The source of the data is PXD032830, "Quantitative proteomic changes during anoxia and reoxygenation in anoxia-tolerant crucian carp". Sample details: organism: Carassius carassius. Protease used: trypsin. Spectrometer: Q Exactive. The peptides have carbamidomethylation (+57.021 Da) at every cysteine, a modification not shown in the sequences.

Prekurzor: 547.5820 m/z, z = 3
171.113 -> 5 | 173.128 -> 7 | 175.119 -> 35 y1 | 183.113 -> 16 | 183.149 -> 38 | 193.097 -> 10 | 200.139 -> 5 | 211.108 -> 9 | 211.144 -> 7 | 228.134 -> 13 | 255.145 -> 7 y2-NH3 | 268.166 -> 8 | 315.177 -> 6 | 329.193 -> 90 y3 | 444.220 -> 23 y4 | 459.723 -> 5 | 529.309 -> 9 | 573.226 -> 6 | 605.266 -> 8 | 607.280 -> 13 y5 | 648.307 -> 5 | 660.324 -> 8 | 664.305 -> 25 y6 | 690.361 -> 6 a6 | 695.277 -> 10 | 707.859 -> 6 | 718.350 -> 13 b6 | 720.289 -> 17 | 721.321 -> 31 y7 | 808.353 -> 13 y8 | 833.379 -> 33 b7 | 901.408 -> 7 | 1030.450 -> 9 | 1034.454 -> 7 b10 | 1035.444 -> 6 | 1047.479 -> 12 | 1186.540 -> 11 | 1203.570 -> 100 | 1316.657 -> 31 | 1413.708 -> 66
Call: IFRDGEDSGGYDGPR
Match confidence: 0.99
Modified residues: none
Monoisotopic mass: 1639.7227 Da
Matched intensity: 40%
Bond coverage: 8 of 14
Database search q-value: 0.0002
Neutral mass: 1639.724 Da
Probably mixed in: LNPIGVENTEENRR (3+), giving 228.134 is b2, 1047.479 is y8, 1203.570 is y10, 1316.657 is y11, 1413.708 is y12